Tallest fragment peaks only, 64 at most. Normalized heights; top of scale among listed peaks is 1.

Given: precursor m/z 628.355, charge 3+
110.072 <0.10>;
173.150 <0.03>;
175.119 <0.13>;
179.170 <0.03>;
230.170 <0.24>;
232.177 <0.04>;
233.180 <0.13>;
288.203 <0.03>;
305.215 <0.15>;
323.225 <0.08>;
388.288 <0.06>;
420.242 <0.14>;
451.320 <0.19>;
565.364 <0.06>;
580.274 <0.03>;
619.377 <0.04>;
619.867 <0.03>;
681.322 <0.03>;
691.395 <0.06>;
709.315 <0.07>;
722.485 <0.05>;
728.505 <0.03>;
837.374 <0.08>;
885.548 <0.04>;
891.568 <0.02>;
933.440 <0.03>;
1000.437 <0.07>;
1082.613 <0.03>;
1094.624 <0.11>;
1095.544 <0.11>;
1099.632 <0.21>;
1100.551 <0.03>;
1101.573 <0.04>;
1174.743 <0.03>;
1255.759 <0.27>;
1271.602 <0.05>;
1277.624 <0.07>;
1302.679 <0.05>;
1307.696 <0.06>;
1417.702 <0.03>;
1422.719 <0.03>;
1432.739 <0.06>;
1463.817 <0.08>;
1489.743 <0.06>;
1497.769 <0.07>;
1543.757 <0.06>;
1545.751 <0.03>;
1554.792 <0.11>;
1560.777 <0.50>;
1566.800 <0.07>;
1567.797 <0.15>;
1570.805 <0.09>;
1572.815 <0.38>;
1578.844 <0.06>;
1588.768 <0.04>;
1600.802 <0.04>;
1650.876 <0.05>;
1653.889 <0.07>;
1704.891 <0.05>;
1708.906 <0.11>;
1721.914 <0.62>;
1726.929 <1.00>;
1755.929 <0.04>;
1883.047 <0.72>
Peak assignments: 451.320: y1 +K(tmtpro), 1174.743: y4 +QYK(tmtpro), 1463.817: y6 +C(cam)E, 420.242: b1 +(tmtpro)-N(deam), 580.274: b2 +C(cam), 709.315: b3 +E, 837.374: b4 +Q, 1000.437: b5 +Y, 1432.739: b6 +K(tmtpro), 681.322: a3, 1883.047: precursor, 305.215: whole tag
First choice: (tmtpro)-N(deam)C(cam)EQYK(tmtpro)K(tmtpro) (85%)
Chemical formula: C64[13C]21H138N14[15N]6O24S; Intensity explained: 22%; Bonds covered: 6 of 6; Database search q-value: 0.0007; Precursor neutral mass: 1882.043 Da; Stretches of unproven order: none

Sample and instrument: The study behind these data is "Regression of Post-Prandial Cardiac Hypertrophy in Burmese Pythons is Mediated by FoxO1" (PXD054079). The sample was prepared from Python bivittatus. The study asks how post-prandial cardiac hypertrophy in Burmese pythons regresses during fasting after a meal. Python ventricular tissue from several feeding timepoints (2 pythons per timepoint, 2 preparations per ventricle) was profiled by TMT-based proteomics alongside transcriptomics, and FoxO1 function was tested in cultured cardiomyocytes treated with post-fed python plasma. Conditions of this sample: material: heart ventricle tissue; mixed: pooled feeding timepoints (TMT multiplex). The digest was prepared with trypsin. The mass spectrometer was Q Exactive HF-X. Multiply charged fragments may be listed at their singly charged m/z, since the data were charge-deconvoluted.